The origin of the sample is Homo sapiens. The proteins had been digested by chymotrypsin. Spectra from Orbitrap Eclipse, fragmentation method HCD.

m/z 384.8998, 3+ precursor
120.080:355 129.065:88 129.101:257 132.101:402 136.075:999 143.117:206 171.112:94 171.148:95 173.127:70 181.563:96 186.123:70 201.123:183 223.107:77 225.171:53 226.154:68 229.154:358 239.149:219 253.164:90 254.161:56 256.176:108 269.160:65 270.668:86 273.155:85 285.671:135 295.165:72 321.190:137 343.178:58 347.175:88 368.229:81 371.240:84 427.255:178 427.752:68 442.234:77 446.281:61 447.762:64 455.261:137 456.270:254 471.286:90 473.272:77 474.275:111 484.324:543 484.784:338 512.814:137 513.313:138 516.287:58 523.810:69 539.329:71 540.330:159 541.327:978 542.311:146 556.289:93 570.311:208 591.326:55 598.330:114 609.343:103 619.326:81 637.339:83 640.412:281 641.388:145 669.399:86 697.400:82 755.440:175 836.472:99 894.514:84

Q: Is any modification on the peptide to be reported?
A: None to report.

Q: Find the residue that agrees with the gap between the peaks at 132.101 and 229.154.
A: That is a gap of 97.053, so it matches proline (P) (residue mass 97.053).

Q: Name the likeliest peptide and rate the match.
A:
1) AGIRDGVVRPL - very high

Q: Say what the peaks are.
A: 129.07 is b2; 132.10 is y1; 229.15 is y2; 368.23 is y3-NH3; 447.76 is y8-NH3++; 456.27 is y8++; 484.32 is y4; 512.81 is y9++; 513.31 is y9++ isotope; 541.33 is y10++; 640.41 is y6; 755.44 is y7; 894.51 is y8-NH3

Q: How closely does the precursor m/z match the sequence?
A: Theoretical m/z = 384.8998, thus error = +0.1 ppm.

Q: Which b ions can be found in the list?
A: b2.